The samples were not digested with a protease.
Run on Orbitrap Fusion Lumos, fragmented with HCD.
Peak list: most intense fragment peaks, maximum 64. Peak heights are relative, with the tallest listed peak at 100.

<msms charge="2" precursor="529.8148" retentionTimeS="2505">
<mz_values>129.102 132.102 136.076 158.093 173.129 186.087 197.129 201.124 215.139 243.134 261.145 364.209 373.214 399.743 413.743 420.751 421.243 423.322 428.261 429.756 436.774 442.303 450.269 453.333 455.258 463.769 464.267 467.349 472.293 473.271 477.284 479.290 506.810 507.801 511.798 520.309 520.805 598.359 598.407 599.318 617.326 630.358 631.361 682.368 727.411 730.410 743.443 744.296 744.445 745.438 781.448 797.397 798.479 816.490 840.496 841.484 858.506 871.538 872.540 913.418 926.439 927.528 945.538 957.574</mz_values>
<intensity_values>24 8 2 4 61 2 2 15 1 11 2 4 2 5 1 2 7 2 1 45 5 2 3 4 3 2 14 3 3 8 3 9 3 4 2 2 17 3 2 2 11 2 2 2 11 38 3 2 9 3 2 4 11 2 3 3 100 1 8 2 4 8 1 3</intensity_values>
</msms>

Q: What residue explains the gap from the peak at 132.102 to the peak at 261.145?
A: The two peaks differ by 129.043; this matches glutamate (E), residue mass 129.043.

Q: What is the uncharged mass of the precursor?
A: Taking the proton mass 1.00728 off the m/z and then multiplying by 2 gives 1057.615 Da.

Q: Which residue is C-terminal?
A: L/I (leucine or isoleucine).

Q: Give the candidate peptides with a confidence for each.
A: TVKLRAEEL
Assignment confidence: 99%

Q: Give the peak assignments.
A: {"132.102": "y1", "173.129": "a2", "201.124": "b2", "243.134": "y2-18", "261.145": "y2", "399.743": "b7(2+)", "420.751": "y7-18(2+)", "421.243": "y7-17(2+)", "429.756": "y7(2+)", "442.303": "b4", "455.258": "b8-18(2+)", "464.267": "b8(2+)", "479.290": "y8(2+)", "520.805": "prec-18(2+)", "598.407": "b5", "599.318": "y5-18", "617.326": "y5", "730.410": "y6", "798.479": "b7", "840.496": "y7-18", "841.484": "y7-17", "858.506": "y7", "927.528": "b8", "957.574": "y8"}

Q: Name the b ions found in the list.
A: b2, b4, b5, b7 and b8.

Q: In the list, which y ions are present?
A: y1, y2, y5, y6, y7 and y8.